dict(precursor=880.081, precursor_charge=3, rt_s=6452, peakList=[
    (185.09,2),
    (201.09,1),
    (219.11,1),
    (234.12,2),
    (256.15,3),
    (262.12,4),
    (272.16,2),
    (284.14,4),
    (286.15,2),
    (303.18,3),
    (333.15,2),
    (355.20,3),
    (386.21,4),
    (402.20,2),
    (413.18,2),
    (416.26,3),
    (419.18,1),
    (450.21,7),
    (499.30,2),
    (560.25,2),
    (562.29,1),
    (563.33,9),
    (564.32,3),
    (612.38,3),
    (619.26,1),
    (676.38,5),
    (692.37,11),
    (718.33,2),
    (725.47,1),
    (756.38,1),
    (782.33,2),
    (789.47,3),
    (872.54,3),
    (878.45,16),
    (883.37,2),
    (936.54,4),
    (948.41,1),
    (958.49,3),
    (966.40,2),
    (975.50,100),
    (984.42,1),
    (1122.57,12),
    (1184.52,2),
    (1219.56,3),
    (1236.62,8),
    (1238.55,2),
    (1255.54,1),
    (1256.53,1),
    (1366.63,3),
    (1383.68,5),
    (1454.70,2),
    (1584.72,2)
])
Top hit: AVTTTDFM(+15.99)TAEAFNFPWEFLQR
Probability: 99%
Not ruled out: none
Mods: oxidation on M8 | Chemical formula: C122H172N28O36S | Theoretical neutral mass: 2637.2210 Da | Protein's organism: Sordaria macrospora
Labelled peaks: 201.09 (int. AE); 219.11 (int. AF); 234.12 (int. FN-CO); 256.15 (int. PW-CO); 262.12 (int. FN); 272.16 (b3+); 284.14 (int. PW); 303.18 (y2+); 333.15 (int. AFN); 355.20 (b4-H2O+); 413.18 (int. PWE); 416.26 (y3+); 560.25 (int. FPWE); 563.33 (y4+); 692.37 (y5+); 718.33 (b7-H2O+); 878.45 (y6+); 975.50 (y7+); 984.42 (b9+); 1122.57 (y8+); 1184.52 (b11+); 1236.62 (y9+); 1255.54 (b12+); 1256.53 (b12+ isotope); 1383.68 (y10+)
Another precursor seems to contribute: VSNTPSAVDEATADC(+57.02)ALFLLLGAM(+15.99)R, 3+, precursor 880.10. Ions: 402.20 (b4+); 450.21 (y4+); 676.38 (y6+); 756.38 (b8+); 936.54 (y8+)

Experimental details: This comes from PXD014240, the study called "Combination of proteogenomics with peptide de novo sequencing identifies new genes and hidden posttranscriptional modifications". The sample was sourced from Sordaria macrospora. Experimental condition: strain: R19027 (wild type); genotype: wild type; genome: PRJNA391581; material: mycelium; time: 7 days; medium: BMM liquid medium; method: trypsin digestion, pH 8. Proteins were digested with trypsin.